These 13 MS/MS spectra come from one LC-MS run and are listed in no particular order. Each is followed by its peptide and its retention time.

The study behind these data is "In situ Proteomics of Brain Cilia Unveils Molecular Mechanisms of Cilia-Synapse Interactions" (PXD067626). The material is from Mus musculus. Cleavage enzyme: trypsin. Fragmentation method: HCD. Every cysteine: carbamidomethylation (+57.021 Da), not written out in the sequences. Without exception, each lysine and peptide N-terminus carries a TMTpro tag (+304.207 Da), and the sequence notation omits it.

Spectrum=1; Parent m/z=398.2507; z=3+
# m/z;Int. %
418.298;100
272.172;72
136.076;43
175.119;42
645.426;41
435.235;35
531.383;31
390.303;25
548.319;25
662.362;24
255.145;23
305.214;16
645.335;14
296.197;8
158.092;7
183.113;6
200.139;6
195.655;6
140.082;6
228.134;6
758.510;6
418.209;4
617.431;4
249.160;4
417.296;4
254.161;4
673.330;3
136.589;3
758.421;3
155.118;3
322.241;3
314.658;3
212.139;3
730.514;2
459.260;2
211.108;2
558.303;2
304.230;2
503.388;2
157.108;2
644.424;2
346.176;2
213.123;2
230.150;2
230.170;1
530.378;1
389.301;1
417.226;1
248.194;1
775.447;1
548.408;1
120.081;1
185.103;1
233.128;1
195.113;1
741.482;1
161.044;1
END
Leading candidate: ILNLYPR
Est. probability: 99%
Fragment matches:
mz,ion
418.30,b1
272.17,y2
136.08,imm(Y)
175.12,y1
645.43,b3
435.24,y3
531.38,b2
390.30,a1
548.32,y4
662.36,y5
255.15,y2-17
305.21,intact tag
645.34,y5-17
158.09,y1-17
200.14,internal LN-28
228.13,internal LN
758.51,b4
418.21,y3-17
617.43,a3
254.16,y2-18
136.59,y2(2+)
758.42,y6-17
730.51,a4
503.39,a2
157.11,y1-18
417.23,y3-18
775.45,y6
741.48,b4-17
RT (min): 66.1

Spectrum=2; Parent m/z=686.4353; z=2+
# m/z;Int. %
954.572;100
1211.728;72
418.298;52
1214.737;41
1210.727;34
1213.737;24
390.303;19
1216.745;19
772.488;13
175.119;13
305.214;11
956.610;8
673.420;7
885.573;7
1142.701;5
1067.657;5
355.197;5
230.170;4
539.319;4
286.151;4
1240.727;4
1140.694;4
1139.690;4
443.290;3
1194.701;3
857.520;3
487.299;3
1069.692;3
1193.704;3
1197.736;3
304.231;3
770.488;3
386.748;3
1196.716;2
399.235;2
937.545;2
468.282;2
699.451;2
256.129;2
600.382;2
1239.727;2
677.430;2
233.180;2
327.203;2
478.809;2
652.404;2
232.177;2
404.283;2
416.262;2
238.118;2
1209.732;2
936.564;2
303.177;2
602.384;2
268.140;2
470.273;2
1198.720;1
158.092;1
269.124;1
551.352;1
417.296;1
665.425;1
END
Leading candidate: LPSAVIALQR
Est. probability: 99%
Fragment matches:
mz,ion
954.57,y9
418.30,b1
390.30,a1
772.49,b5
175.12,y1
305.21,intact tag
956.61,b7
673.42,b4
885.57,b6
355.20,internal PSAV
539.32,internal PSAVIA
286.15,y2-17
857.52,y8
487.30,y4
1069.69,b8
770.49,y7
399.24,y3-17
937.55,y9-17
468.28,internal PSAVI
699.45,y6
256.13,internal PSA
600.38,y5
677.43,p-18(2+)
416.26,y3
238.12,internal PSA-18
936.56,y9-18
303.18,y2
602.38,b3
470.27,y4-17
158.09,y1-17
RT (min): 68.6

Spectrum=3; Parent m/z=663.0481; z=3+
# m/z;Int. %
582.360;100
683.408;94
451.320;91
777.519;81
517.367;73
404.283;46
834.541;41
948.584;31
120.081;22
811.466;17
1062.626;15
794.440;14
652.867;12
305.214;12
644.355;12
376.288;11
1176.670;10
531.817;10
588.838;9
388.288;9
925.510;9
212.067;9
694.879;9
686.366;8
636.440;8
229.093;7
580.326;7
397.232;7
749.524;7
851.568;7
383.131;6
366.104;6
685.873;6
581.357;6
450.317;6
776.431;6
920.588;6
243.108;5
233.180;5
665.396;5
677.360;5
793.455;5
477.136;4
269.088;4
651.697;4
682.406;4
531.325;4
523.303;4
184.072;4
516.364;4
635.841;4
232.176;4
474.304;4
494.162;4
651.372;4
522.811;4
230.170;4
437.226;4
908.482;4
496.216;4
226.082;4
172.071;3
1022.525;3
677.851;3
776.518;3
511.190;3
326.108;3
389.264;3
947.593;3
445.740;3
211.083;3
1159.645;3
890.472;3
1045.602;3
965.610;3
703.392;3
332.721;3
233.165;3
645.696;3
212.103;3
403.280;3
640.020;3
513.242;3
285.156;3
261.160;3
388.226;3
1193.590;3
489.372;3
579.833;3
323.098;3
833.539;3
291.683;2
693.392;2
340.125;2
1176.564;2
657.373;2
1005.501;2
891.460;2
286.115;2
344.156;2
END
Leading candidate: VIFLGNNNQTMK
Est. probability: 99%
Fragment matches:
mz,ion
582.36,y2
683.41,y3
451.32,y1
777.52,b4
517.37,b2
404.28,b1
834.54,b5
948.58,b6
120.08,imm(F)
811.47,y4
1062.63,b7
794.44,y4-17
305.21,intact tag
376.29,a1
1176.67,b8
925.51,y5
636.44,a3
229.09,internal NN
397.23,y4-18(2+)
749.52,a4
920.59,a6
243.11,internal NQ
665.40,y3-18
793.46,y4-18
908.48,y5-17
172.07,internal GN
1022.53,y6-17
1159.65,b8-17
1045.60,b7-17
233.17,internal IF-28
285.16,internal LGN
261.16,internal IF
1193.59,y8-17
489.37,a2
291.68,y2(2+)
657.37,p-17(3+)
286.12,internal GNN
344.16,internal NQT
RT (min): 69.9

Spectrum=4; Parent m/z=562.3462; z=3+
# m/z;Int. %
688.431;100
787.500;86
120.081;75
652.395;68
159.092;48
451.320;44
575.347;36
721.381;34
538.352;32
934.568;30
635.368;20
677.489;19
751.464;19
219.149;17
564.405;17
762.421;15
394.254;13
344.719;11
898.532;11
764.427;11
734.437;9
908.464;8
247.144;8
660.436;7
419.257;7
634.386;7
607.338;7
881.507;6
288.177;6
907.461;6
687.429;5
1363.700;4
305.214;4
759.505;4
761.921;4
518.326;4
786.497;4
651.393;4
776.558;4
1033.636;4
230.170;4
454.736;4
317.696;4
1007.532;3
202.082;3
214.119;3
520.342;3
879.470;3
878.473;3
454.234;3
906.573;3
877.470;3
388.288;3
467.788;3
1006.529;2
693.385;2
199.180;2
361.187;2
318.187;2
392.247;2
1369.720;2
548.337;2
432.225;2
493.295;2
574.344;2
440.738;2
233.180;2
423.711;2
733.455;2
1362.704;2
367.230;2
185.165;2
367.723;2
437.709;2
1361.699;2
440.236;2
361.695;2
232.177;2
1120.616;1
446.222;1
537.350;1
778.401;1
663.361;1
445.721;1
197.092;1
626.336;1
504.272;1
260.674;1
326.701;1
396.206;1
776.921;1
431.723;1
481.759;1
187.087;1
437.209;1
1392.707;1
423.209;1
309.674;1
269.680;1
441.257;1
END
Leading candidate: NVGLVFVNSK
Est. probability: 99%
Fragment matches:
mz,ion
688.43,b4
787.50,b5
120.08,imm(F)
652.40,y3
451.32,y1
575.35,b3
538.35,y2
934.57,b6
635.37,y3-17
751.46,y4
219.15,internal VF-28
898.53,y5
734.44,y4-17
247.14,internal VF
660.44,a4
419.26,b1
634.39,y3-18
881.51,y5-17
305.21,intact tag
759.51,a5
518.33,b2
1033.64,b7
317.70,y3-18(2+)
202.08,internal NS
214.12,internal VN
520.34,y2-18
906.57,a6
361.19,internal FVN
318.19,y3-17(2+)
733.46,y4-18
367.23,y4-18(2+)
367.72,y4-17(2+)
260.67,y2-18(2+)
326.70,y3(2+)
269.68,y2(2+)
441.26,y5-17(2+)
RT (min): 69.2

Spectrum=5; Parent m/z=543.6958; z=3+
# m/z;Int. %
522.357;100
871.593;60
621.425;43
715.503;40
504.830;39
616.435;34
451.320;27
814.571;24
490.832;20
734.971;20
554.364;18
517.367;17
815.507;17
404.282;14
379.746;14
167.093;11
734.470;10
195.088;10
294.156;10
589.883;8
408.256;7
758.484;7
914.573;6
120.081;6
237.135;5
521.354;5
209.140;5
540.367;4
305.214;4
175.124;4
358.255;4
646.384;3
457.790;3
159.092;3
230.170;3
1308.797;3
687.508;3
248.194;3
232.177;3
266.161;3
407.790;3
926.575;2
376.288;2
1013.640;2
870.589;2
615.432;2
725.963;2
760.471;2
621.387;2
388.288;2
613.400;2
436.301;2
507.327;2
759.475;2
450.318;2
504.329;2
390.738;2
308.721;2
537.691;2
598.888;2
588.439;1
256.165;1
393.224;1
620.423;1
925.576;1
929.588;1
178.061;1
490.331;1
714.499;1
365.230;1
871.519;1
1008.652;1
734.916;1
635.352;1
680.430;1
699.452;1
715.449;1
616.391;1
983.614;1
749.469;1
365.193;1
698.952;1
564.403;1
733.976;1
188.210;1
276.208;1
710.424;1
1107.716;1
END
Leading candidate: VIVVVGHVAK
Est. probability: 99%
Fragment matches:
mz,ion
522.36,y2
871.59,b6
621.43,y3
715.50,b4
504.83,b7(2+)
616.44,b3
451.32,y1
814.57,b5
554.36,b8(2+)
517.37,b2
815.51,y5
404.28,b1
379.75,y4(2+)
167.09,internal GH-28
195.09,internal GH
294.16,internal VGH
589.88,b9(2+)
408.26,y5(2+)
758.48,y4
914.57,y6
237.14,internal HV
209.14,internal HV-28
305.21,intact tag
457.79,y6(2+)
687.51,a4
376.29,a1
1013.64,y7
613.40,y9(2+)
507.33,y7(2+)
537.69,p-18(3+)
588.44,a3
256.17,internal VVG
393.22,internal VVGH
1008.65,b7
365.19,internal GHVA
1107.72,b8
RT (min): 64.4

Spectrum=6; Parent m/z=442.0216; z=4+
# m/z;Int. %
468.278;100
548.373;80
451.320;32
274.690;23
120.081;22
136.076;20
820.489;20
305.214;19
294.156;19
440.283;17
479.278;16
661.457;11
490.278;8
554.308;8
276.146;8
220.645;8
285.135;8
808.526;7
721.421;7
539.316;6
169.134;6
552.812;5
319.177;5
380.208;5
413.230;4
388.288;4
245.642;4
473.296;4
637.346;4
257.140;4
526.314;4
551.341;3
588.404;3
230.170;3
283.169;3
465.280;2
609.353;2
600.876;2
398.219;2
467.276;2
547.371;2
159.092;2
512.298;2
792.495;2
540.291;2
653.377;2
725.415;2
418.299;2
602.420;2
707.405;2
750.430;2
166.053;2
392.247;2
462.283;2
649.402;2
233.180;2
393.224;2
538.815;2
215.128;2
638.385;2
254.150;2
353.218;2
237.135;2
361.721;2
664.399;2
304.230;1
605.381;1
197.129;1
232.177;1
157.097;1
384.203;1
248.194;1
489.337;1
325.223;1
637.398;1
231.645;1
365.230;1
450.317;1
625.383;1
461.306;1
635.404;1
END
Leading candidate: YPVGVHFLPK
Est. probability: 99%
Fragment matches:
mz,ion
468.28,b1
548.37,y2
451.32,y1
274.69,y2(2+)
120.08,imm(F)
136.08,imm(Y)
820.49,b5
305.21,intact tag
294.16,internal GVH
440.28,a1
479.28,b6(2+)
661.46,y3
490.28,internal PVGVH
285.14,internal HF
808.53,y4
721.42,b4
169.13,internal PV-28
552.81,b7(2+)
473.30,y5(2+)
637.35,internal PVGVHF
257.14,internal HF-28
551.34,y7(2+)
609.35,b8(2+)
600.88,y8(2+)
398.22,internal HFL
792.50,a5
649.40,y9(2+)
393.22,internal VGVH
254.15,internal PVG
353.22,internal PVGV
237.14,internal VH
664.40,b3
197.13,internal PV
157.10,internal VG
384.20,internal VHF
RT (min): 70.2

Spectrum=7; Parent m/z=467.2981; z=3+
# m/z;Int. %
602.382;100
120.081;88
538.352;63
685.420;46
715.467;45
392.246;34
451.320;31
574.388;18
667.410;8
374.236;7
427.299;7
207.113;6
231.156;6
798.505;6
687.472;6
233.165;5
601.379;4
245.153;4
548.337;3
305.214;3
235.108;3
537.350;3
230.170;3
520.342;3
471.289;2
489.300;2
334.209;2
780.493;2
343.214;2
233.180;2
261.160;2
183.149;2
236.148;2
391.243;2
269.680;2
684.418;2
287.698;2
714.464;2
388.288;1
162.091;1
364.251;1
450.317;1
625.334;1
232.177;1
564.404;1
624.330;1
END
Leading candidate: SPIIFSK
Est. probability: 99%
Fragment matches:
mz,ion
602.38,b3
120.08,imm(F)
538.35,y2
685.42,y3
715.47,b4
392.25,b1
451.32,y1
574.39,a3
667.41,y3-18
207.11,internal FS-28
798.51,y4
687.47,a4
233.17,internal IF-28
305.21,intact tag
235.11,internal FS
520.34,y2-18
471.29,b2-18
489.30,b2
334.21,y3-18(2+)
780.49,y4-18
343.21,y3(2+)
261.16,internal IF
391.24,y4-17(2+)
269.68,y2(2+)
364.25,a1
RT (min): 63.4

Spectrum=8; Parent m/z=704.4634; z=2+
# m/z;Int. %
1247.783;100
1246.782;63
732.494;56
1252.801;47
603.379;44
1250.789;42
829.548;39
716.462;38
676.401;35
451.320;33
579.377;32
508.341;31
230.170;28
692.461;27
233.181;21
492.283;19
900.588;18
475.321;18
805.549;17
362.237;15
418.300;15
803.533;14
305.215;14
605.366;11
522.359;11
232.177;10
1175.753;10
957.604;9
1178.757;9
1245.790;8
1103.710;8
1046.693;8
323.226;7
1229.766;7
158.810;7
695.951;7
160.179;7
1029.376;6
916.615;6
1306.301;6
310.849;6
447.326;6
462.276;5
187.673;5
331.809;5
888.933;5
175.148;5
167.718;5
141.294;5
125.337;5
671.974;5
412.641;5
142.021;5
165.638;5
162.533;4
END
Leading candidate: GLQLIAGK
Est. probability: 99%
Fragment matches:
mz,ion
603.38,b3
829.55,b5
716.46,b4
451.32,y1
579.38,y3
508.34,y2
692.46,y4
900.59,b6
475.32,b2
805.55,y5
362.24,b1
305.22,intact tag
957.60,b7
1046.69,y7
695.95,p-17(2+)
447.33,a2
RT (min): 63.8

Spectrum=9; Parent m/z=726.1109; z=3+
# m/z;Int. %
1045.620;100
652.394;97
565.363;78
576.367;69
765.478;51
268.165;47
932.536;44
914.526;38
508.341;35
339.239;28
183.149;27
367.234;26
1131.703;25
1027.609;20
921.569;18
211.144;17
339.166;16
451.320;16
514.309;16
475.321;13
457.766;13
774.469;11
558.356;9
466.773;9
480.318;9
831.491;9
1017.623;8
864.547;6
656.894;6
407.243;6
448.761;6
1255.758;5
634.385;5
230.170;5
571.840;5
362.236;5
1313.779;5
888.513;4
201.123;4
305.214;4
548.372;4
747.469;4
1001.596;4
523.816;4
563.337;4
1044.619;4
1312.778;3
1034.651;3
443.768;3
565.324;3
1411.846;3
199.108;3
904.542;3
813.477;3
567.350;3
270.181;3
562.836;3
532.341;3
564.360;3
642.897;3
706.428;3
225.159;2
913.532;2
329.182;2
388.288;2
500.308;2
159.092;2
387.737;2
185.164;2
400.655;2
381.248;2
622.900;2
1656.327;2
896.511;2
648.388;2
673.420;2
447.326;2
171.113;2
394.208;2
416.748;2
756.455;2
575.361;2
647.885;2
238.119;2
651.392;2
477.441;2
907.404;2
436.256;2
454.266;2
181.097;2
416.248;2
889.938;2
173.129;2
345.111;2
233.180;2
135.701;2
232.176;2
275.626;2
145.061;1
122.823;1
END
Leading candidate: GLTPTGTLPLGVLSGGK
Est. probability: 99%
Fragment matches:
mz,ion
1045.62,b8
652.39,y4
565.36,y3
576.37,b3
765.48,y5
268.17,internal PLG
932.54,b7
914.53,b7-18
508.34,y2
183.15,internal LP-28
367.23,internal PLGV
1131.70,y9
1027.61,b8-18
921.57,y7
211.14,internal LP
451.32,y1
475.32,b2
774.47,b5
558.36,b3-18
480.32,internal PLGVL
831.49,b6
1017.62,y8-17
864.55,y6
1255.76,b10
634.39,y4-18
362.24,b1
1313.78,b11+i
201.12,internal LS
305.21,intact tag
548.37,a3
747.47,y5-18
1312.78,b11
1034.65,y8
1411.85,b12
199.11,internal TP
904.54,y7-17
813.48,b6-18
567.35,internal PLGVLS
270.18,internal LGV
381.25,internal LPLG
622.90,y10(2+)
673.42,b4
447.33,a2
171.11,internal LG
756.46,b5-18
181.10,internal TP-18
173.13,internal LS-28
145.06,internal SG
RT (min): 78.2

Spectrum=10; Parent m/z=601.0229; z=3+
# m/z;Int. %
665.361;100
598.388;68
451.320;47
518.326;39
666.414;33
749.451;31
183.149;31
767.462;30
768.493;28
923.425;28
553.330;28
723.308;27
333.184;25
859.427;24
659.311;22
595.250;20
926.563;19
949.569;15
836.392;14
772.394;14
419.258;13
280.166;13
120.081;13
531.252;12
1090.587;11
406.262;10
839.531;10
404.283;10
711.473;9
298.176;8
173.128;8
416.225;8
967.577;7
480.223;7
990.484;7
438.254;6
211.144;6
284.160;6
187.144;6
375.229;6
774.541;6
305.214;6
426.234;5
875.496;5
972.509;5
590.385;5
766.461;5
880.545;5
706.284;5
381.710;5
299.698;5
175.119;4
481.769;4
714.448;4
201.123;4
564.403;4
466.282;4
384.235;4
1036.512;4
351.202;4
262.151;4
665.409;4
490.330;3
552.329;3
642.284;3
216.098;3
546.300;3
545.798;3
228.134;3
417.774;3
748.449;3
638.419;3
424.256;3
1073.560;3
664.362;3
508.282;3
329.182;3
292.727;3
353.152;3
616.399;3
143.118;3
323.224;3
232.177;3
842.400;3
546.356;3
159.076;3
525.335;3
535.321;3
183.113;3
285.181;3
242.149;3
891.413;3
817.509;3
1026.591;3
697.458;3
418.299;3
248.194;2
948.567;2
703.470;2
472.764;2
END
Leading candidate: NVM(ox)PLSAGLFK
Est. probability: 99%
Fragment matches:
mz,ion
665.36,b3
598.39,y2
451.32,y1
518.33,b2
768.49,y4
926.56,y6
419.26,b1
280.17,internal PLS-18
120.08,imm(F)
1090.59,b8
839.53,y5
711.47,y3
298.18,internal PLS
305.21,intact tag
426.23,internal PLSAG
875.50,b5
299.70,y2(2+)
490.33,a2
216.10,internal SAG
1073.56,b8-17
329.18,internal LSAG
242.15,internal AGL
1026.59,b8-64
RT (min): 71.9

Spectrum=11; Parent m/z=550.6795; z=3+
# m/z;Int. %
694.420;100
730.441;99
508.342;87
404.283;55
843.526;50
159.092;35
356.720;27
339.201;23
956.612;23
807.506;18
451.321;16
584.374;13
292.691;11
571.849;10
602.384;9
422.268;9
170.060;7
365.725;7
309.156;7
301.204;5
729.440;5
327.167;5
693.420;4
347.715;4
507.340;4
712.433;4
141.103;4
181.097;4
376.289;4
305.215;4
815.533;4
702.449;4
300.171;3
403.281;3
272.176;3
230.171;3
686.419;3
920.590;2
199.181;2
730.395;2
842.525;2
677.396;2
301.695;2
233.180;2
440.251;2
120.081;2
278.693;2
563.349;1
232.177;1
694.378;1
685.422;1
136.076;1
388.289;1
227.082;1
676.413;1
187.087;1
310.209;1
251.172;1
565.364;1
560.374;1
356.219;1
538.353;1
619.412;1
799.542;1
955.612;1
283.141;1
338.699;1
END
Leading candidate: VPTQIIWGK
Est. probability: 99%
Fragment matches:
mz,ion
694.42,y3
730.44,b4
508.34,y2
404.28,b1
843.53,b5
159.09,imm(W)
339.20,y3-17(2+)
956.61,b6
807.51,y4
451.32,y1
584.37,b3-18
602.38,b3
309.16,internal PTQ-18
327.17,internal PTQ
347.72,y3(2+)
712.43,b4-18
376.29,a1
305.22,intact tag
815.53,a5
702.45,a4
300.17,internal IW
272.18,internal IW-28
920.59,y5
677.40,y3-17
440.25,internal PTQI
676.41,y3-18
RT (min): 73.6

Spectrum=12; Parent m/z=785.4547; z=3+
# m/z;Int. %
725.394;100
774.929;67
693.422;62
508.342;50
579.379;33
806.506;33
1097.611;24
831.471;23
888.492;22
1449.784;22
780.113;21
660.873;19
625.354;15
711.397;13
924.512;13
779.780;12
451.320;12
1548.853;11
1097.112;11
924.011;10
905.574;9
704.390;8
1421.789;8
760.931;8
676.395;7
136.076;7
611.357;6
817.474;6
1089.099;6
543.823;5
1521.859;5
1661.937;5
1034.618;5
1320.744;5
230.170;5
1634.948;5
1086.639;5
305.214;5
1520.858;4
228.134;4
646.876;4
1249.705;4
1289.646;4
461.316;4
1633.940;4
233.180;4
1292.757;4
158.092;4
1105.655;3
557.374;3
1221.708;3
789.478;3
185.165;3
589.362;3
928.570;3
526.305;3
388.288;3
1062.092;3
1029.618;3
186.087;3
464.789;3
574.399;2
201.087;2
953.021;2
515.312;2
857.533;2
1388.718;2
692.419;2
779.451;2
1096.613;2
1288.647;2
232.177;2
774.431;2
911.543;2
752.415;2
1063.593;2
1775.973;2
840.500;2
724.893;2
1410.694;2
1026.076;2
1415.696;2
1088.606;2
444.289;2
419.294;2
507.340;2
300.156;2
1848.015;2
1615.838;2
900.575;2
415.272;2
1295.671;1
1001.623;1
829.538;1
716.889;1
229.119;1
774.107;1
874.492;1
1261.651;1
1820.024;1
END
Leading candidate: RLPWATGYAEVINAGK
Est. probability: 99%
Fragment matches:
mz,ion
725.39,b10(2+)
774.93,b11(2+)
693.42,y4
508.34,y2
579.38,y3
806.51,y5
831.47,b12(2+)
888.49,b13(2+)
1449.78,b10
780.11,p-17(3+)+i
660.87,b9(2+)
625.35,b8(2+)
924.51,b14(2+)+i
779.78,p-17(3+)
451.32,y1
1548.85,b11
924.01,b14(2+)
905.57,y6
1421.79,a10
676.40,y4-17
136.08,imm(Y)
543.82,b7(2+)
1521.86,a11+i
1661.94,b12
1034.62,y7
1320.74,b9
1634.95,a12+i
1086.64,b7
305.21,intact tag
1520.86,a11
228.13,internal IN
1249.71,b8
461.32,b1
1633.94,a12
158.09,internal NA-28
1105.66,y8
557.37,b2-17
1221.71,a8
789.48,y5-17
928.57,b5
1029.62,b6
186.09,internal NA
464.79,b5(2+)
574.40,b2
201.09,internal AE
515.31,b6(2+)
857.53,b4
779.45,p-18(3+)
911.54,b5-17
1775.97,b13
840.50,b4-17
300.16,internal AEV
900.58,a5
1001.62,a6
829.54,a4
229.12,internal EV
RT (min): 75.0

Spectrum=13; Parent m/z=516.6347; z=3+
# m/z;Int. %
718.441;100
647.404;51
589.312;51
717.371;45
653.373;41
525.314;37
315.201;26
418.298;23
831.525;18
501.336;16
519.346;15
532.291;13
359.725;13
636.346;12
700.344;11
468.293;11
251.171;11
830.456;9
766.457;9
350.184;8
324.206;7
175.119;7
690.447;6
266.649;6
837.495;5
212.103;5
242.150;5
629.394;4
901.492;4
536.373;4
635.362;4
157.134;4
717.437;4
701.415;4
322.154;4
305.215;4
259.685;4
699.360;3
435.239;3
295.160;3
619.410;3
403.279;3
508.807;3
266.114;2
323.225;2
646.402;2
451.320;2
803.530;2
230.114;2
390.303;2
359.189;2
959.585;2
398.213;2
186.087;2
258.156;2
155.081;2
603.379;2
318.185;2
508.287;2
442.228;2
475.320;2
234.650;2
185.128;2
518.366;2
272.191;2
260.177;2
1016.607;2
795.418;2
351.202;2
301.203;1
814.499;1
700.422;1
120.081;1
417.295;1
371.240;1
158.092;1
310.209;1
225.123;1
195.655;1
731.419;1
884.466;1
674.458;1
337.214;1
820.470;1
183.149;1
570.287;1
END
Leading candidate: LTQALQGPLM(ox)R
Est. probability: 99%
Fragment matches:
mz,ion
718.44,b4
647.40,b3
589.31,y5
717.37,y6
653.37,y6-64
525.31,y5-64
418.30,b1
831.53,b5
501.34,b2-18
519.35,b2
532.29,y4
700.34,y6-17
468.29,y4-64
830.46,y7
766.46,y7-64
175.12,y1
690.45,a4
266.65,y4(2+)
837.50,y8-64
212.10,internal TQ-18
242.15,internal LQ
629.39,b3-18
901.49,y8
157.13,internal AL-28
701.42,b4-17
322.15,y2
305.22,intact tag
435.24,y3
295.16,y5(2+)
619.41,a3
803.53,a5
230.11,internal TQ
390.30,a1
359.19,y6(2+)
959.59,b6
186.09,internal QG
258.16,y2-64
155.08,internal GP
234.65,y4-64(2+)
185.13,internal AL
1016.61,b7
814.50,b5-17
371.24,y3-64
158.09,y1-17
884.47,y8-17
RT (min): 59.2